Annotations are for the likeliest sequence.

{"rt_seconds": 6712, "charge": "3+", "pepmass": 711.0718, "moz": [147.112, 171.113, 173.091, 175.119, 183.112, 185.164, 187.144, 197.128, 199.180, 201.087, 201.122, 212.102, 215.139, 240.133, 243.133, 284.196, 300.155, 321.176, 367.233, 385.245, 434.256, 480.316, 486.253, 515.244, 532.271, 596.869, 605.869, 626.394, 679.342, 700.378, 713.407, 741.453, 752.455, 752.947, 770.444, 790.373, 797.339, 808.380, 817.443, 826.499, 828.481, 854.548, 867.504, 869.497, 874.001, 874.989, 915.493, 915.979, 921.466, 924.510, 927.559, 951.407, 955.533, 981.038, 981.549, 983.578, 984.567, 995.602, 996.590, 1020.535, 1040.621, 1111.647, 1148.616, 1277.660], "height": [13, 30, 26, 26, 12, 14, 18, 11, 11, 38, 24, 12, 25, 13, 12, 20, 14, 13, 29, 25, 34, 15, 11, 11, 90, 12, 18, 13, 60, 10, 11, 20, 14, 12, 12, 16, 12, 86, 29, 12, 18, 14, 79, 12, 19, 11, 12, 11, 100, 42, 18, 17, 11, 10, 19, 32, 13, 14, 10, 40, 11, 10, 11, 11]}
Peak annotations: y1 (147.112), b2 (171.113), int IT-CO (187.144), int IT-H2O (197.128), int PN (212.102), int IT (215.139), int IE (243.133), b3 (284.196), y3 (321.176), b4-H2O (367.233), b4 (385.245), b5-H2O (480.316), int KDIE (486.253), y5-NH3 (515.244), y5 (532.271), b11-H2O++ (596.869), b11++ (605.869), y6 (679.342), b7 (741.453), y7-H2O (790.373), y7 (808.380), y14++ (817.443), b8 (854.548), y16-H2O++ (915.493), y8 (921.466), y16++ (924.510), y17++ (981.038), b9 (983.578), y9 (1020.535), y10 (1148.616), y11 (1277.660)
Sequence: GLITIKDIEKVIEFPNSSK
Confidence: 99%
Modified residues: none
Mass error: -0.0 ppm
Intensity explained: 59%
Backbone bonds with an ion: 14 of 18
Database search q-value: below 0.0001
Taxon: Bacillus atrophaeus
Measured neutral mass: 2130.194 Da
Residues whose order the peaks leave open: G1-L2, K6-D7, P15-N16

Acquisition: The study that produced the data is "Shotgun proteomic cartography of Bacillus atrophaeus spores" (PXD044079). Sample: Bacillus atrophaeus ATCC 9372. Protease for the digest: trypsin. MS used: Q Exactive HF.